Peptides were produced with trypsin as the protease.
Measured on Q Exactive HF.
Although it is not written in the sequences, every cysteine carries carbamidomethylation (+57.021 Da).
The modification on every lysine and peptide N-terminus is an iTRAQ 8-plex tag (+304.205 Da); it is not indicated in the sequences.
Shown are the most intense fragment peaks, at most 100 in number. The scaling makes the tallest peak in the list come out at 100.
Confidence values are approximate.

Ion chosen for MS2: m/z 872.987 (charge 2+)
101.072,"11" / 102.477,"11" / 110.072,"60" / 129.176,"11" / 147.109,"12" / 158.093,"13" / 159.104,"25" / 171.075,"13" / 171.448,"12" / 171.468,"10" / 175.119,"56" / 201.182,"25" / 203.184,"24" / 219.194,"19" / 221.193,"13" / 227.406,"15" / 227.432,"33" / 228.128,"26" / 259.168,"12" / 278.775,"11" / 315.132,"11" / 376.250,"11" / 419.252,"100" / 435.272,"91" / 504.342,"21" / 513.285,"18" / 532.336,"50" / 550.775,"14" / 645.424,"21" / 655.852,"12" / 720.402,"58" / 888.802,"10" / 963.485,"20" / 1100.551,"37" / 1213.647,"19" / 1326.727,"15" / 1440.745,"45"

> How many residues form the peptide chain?
The peptide has 12 residues.

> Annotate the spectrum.
mz,ion
419.252,b1
435.272,y3
110.072,imm. H
720.402,y6
175.119,y1
532.336,b2
1100.551,y9
645.424,b3
504.342,a2
963.485,y8
1213.647,y10
513.285,b6 2+
1326.727,y11
550.775,y9 2+
158.093,y1-NH3
655.852,b9 2+
101.072,imm. Q

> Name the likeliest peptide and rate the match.
NLLHQDAVDLFR
ID confidence: 0.99
Alternatives: -

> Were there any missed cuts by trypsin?
The peptide contains none.

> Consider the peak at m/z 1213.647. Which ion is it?
The peak at m/z 1213.647 is the ion y10, which here means the last 10 residues (LHQDAVDLFR), charge 1+.

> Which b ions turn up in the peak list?
b1, b2, b3, b6 and b9.